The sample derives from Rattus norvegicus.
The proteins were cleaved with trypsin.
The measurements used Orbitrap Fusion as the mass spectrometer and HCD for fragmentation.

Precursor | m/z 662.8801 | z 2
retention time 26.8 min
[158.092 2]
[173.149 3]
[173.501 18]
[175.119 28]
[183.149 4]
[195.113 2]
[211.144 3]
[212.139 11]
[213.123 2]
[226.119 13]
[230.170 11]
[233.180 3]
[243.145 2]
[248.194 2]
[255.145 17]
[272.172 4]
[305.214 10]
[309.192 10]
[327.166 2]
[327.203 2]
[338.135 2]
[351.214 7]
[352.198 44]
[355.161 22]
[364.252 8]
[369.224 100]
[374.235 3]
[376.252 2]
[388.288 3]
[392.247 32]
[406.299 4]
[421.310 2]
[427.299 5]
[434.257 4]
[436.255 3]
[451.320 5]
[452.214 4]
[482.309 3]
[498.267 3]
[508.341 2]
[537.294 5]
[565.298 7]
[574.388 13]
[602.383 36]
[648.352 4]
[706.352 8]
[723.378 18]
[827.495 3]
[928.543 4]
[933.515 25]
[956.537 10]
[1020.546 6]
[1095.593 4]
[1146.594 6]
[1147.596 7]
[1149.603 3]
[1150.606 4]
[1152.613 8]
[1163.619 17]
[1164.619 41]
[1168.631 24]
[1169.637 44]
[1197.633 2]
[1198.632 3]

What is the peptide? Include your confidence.
  (tmtpro)-SPLPQEPPR	0.99

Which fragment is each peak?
{"y1": 175.12, "y2": 272.17, "y3": 369.22, "y4": 498.27, "y6": 723.38, "y8": 933.52, "b1": 392.25, "b3": 602.38, "b5": 827.50, "b6": 956.54, "y1-NH3": 158.09, "y2-NH3": 255.15, "y3-H2O": 351.21, "y3-NH3": 352.20, "y6-NH3": 706.35, "a1": 364.25, "a3": 574.39, "a6": 928.54, "int(PL-CO)": 183.15, "int(PP)": 195.11, "int(PL)": 211.14, "int(PQ)": 226.12, "int(PQE)": 355.16, "int(PLPQ)": 436.26, "int(PQEP)": 452.21, "int(PLPQE)": 565.30, "intact tag": 305.21}